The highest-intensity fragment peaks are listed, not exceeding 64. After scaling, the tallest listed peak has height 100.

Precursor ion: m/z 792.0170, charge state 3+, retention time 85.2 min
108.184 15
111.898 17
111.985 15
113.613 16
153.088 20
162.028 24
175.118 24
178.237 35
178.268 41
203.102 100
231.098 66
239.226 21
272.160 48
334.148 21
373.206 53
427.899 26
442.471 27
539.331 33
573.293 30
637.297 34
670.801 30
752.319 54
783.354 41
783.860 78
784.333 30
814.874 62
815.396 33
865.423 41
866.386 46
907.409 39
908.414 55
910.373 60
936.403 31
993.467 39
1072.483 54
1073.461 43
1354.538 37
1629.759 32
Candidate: TESADELPDHDAEVLDSIM(+15.99)DR 0.90
PTMs: oxidation on M19; Formula: C96H152N26O42S; Share of listed intensity explained: 30%; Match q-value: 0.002; Neutral mass: 2373.029 Da
Fragment assignments: y1 at 175.118 | y5 at 637.297 | y6 at 752.319 | y7 at 865.423 | y14^2 at 814.874 | y19^2 at 1072.483 | b2 at 231.098 | a2 at 203.102

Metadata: Yeast (Saccharomyces cerevisiae) strains expressing HA-tagged Tom40 or a Tom40-18 variant were compared with a pdr5-deletion strain carrying the empty p426-ADH vector, four replicates each. The design likely probes proteins associated with the mitochondrial outer membrane translocase Tom40. The protease used was trypsin. For these spectra the fragmentation method was HCD.